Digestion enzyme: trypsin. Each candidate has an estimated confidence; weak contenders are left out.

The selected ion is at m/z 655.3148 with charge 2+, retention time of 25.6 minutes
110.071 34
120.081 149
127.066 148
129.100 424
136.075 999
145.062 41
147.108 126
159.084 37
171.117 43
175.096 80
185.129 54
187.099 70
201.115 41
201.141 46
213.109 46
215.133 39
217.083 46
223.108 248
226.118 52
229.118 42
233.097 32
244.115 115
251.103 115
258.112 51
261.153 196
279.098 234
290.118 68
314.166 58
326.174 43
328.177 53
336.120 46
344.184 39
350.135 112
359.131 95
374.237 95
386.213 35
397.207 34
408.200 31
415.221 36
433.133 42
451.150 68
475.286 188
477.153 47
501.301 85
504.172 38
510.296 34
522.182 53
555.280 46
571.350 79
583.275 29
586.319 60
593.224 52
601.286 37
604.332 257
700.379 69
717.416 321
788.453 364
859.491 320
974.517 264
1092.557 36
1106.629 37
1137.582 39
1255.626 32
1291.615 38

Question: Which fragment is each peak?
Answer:
- 261.153: y2
- 374.237: y3
- 475.286: y4
- 604.332: y5
- 717.416: y6
- 788.453: y7
- 859.491: y8
- 974.517: y9
- 1137.582: y10
- 336.120: b3
- 451.150: b4
- 522.182: b5
- 593.224: b6
- 586.319: y5-H2O
- 386.213: y7-NH3 2+
- 433.133: b4-H2O
- 504.172: b5-H2O
- 145.062: a2
- 185.129: internal AI
- 251.103: internal DY-CO
- 279.098: internal DY
- 326.174: internal IET-H2O
- 344.184: internal IET
- 350.135: internal YDA
- 415.221: internal AIET
- 136.075: imm Y

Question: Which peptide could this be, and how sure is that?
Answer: GDYDAAIETLNK - 0.99

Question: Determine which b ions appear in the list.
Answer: b3, b4, b5 and b6.

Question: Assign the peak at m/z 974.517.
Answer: Peak m/z 974.517 -> y9: the last 9 residues (DAAIETLNK), charge 1+.

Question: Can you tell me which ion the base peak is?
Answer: The peak at m/z 136.075 is imm Y: the immonium ion of tyrosine.

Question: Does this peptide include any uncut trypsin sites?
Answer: No.